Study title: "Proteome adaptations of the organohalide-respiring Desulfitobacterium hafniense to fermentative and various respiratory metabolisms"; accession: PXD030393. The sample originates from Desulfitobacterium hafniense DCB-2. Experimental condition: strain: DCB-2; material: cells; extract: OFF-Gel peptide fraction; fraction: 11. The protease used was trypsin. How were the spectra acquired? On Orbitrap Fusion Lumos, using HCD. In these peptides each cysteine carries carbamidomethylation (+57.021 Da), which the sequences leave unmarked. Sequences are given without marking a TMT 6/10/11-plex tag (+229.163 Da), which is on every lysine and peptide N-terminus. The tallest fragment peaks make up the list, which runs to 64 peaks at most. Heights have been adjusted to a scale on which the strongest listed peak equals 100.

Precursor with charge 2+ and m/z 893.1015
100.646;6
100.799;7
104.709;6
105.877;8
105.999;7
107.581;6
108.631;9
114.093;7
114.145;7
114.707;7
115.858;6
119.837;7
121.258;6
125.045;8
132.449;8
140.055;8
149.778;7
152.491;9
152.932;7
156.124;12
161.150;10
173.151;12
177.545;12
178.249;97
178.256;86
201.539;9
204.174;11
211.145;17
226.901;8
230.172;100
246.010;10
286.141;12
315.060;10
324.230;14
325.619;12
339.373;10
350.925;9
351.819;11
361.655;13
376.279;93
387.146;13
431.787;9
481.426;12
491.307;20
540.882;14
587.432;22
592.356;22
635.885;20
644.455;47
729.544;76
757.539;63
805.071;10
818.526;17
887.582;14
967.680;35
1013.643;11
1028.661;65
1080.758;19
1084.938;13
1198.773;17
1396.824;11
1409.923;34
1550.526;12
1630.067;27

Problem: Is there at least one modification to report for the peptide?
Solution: No modification to report.

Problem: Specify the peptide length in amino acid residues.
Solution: Number of residues: 10.

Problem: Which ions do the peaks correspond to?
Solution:
376.279  y1
491.307  y2
592.356  y3
818.526  y5
1028.661  y7
1198.773  y9
587.432  b1
644.455  b2
757.539  b3
967.680  b5
1080.758  b6
540.882  b6^2
1409.923  b9
729.544  a3
211.145  IP internal
324.230  IPI internal
230.172  whole tag

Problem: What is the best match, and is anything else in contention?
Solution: KGIPILLTDK
Confidence: 99%
Close rivals: none

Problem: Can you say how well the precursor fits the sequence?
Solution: Referenced to the computed m/z of 893.0945, the error is +7.9 ppm.